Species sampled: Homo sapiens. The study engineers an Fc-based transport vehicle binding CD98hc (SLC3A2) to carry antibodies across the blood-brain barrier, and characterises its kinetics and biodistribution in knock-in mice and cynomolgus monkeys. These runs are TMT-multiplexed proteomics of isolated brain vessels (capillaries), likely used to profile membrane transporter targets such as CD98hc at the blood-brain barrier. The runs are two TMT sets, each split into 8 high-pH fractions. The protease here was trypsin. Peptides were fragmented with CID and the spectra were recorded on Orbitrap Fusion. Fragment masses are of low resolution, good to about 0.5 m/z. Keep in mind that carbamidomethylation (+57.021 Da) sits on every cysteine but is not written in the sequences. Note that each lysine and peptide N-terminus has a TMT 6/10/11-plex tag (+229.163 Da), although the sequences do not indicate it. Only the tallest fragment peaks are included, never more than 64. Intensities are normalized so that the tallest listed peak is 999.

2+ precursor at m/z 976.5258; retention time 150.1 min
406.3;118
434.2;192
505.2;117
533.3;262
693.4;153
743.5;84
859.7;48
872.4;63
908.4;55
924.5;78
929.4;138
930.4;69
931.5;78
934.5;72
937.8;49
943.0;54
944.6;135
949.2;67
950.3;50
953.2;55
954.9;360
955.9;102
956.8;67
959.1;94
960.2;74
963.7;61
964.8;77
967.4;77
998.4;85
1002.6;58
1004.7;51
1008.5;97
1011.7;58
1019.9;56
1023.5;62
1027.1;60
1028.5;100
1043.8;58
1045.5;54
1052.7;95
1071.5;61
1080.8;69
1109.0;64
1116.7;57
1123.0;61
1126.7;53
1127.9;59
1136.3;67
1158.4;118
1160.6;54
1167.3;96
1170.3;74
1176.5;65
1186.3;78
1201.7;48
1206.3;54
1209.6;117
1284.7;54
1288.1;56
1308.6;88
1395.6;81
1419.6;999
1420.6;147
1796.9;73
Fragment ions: y7 = 743.5; y8 = 872.4; y9 = 929.4; y10 = 1028.5; y13 = 1419.6; b2 = 434.2; b3 = 533.3; b6 = 924.5; b7 = 1023.5; b9 = 1209.6; b10 = 1308.6; b11 = 1395.6; a2 = 406.3; a3 = 505.2; precursor-18^2 = 967.4; y9 M+1 = 930.4; y13 M+1 = 1420.6
Leading candidate: GFVPMYVGEVSPTALR
Est. probability: 0.99
Next best: -
Elemental formula: C87[13C]4H143N20[15N]O24S
Calculated monoisotopic mass: 1951.0440 Da
Precursor mass error: -3.6 ppm
Intensity explained: 44%
Bonds covered: 8 of 15
Protein match: Solute carrier family 2, facilitated glucose transporter member 1 (SLC2A1, P11166)
Residues: 138-153
Residues whose order the peaks leave open: G1-F2, P4-Y6, P12-R16